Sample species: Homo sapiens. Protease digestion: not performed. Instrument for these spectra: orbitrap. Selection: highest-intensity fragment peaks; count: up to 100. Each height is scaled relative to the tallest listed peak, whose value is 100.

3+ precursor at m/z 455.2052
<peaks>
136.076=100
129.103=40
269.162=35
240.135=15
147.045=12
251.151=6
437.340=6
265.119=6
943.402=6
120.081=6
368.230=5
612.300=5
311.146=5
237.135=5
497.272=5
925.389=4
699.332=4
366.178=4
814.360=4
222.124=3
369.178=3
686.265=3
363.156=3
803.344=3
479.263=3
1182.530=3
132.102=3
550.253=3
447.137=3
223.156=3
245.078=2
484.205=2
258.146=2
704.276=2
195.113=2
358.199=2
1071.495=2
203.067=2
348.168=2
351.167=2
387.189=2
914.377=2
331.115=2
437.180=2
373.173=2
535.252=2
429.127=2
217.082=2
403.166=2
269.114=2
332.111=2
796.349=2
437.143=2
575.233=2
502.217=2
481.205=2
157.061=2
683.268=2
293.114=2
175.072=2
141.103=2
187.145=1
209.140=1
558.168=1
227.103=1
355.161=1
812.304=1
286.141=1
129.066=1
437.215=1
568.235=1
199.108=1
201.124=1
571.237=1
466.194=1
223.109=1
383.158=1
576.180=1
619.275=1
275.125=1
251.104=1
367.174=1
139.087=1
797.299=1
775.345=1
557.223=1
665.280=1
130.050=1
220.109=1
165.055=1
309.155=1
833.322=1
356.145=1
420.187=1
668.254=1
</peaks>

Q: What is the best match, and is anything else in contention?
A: YEKEDSDEVHL
Estimated confidence: high
Also possible: nothing close

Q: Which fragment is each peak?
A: 132.102 (y1) | 269.162 (y2) | 368.230 (y3) | 497.272 (y4) | 612.300 (y5) | 699.332 (y6) | 814.360 (y7) | 943.402 (y8) | 1071.495 (y9) | 293.114 (b2) | 550.253 (b4) | 665.280 (b5) | 251.151 (y2-H2O) | 479.263 (y4-H2O) | 240.135 (y4-H2O++) | 796.349 (y7-H2O) | 925.389 (y8-H2O) | 1182.530 (y10-H2O) | 265.119 (a2) | 175.072 (int(DS-CO)) | 203.067 (int(DS)) | 209.140 (int(VH-CO)) | 217.082 (int(ED-CO)) | 237.135 (int(VH)) | 245.078 (int(ED)) | 258.146 (int(EK)) | 332.111 (int(EDS)) | 348.168 (int(EVH-H2O)) | 355.161 (int(KED-H2O)) | 366.178 (int(EVH)) | 369.178 (int(EKE-H2O)) | 373.173 (int(KED)) | 387.189 (int(EKE)) | 447.137 (int(EDSD)) | 481.205 (int(DEVH)) | 502.217 (int(EKED)) | 136.076 (Y immonium)

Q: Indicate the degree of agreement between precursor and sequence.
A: The calculated m/z is 455.2053, so the error is -0.1 ppm.

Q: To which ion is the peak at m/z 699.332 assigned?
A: Identity of m/z 699.332: y6 - the last 6 residues (SDEVHL), charge 1+.

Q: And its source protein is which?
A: Lymphocyte-specific protein 1 (LSP1, P33241), residues 125 to 135.